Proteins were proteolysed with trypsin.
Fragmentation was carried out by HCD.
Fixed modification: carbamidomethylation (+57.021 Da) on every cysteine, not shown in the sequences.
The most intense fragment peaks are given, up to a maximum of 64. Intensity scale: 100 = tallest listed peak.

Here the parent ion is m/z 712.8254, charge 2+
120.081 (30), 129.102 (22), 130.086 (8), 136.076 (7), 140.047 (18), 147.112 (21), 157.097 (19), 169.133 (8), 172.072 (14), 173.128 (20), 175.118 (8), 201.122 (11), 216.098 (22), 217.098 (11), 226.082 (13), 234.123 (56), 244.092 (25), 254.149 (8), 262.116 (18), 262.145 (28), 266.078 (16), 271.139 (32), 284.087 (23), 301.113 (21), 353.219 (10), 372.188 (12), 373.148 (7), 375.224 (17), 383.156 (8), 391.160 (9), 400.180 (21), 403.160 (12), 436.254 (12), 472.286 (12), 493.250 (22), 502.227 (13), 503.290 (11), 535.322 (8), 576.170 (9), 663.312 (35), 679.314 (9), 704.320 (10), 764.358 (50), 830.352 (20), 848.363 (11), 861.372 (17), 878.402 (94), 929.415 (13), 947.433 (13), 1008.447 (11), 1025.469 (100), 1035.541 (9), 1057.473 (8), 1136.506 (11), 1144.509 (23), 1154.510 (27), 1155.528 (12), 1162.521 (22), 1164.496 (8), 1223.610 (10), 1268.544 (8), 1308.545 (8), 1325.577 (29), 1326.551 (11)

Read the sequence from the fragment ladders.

In neutral form, the 2+ precursor at m/z 712.8254 has a mass of 1423.636 Da.

Beginning at water plus a proton (19.018), read the y ions from the C-terminus:
y1 147.112: +128.094 = K
y3 375.224: +228.112 = possibly D + L/I, or E + V, or M + P (order not shown)
y5 663.312: +288.088 = possibly C(+57.02) + Q (order not shown)
y6 764.358: +101.046 = T
y7 878.402: +114.044 = N
y8 1025.469: +147.067 = F
y9 1154.510: +129.041 = E
y10 1268.544: +114.034 = N
y11 1325.577: +57.033 = G
Taking the last y ion from MH+ leaves 99.07 = V

b series, N-terminal residue first, counted from a proton (1.007):
b? 157.097: +156.090 = possibly R, or G + V (order not shown)
b? 271.139: +114.042 = N
b? 400.180: +129.041 = E

Reading, N- to C-terminus: VGNEFNT[288.088 Da][228.112 Da]K (unresolved stretches are given as masses).

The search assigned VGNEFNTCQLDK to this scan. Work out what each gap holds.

288.088: C(cam)Q, 288.089 by calculation
228.112: LD, 228.111 by calculation
Total: 1423.640 Da calculated, 1423.636 Da from the precursor.

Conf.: firm
Peak labels: F immonium at 120.081 | a2 at 129.102 | y1-NH3 at 130.086 | y1 at 147.112 | b2 at 157.097 | internal-GN at 172.072 | internal-NT at 216.098 | internal-NE-H2O at 226.082 | internal-FN-CO at 234.123 | internal-NE at 244.092 | internal-FN at 262.116 | b3 at 271.139 | internal-GNE at 301.113 | a4 at 372.188 | internal-NEF-H2O at 373.148 | y3 at 375.224 | b4-NH3 at 383.156 | internal-NEF at 391.160 | b4 at 400.180 | y5 at 663.312 | y6 at 764.358 | y7-NH3 at 861.372 | y7 at 878.402 | y8-NH3 at 1008.447 | y8 at 1025.469 | y9-H2O at 1136.506 | y9 at 1154.510 | y10 at 1268.544 | y11-NH3 at 1308.545 | y11 at 1325.577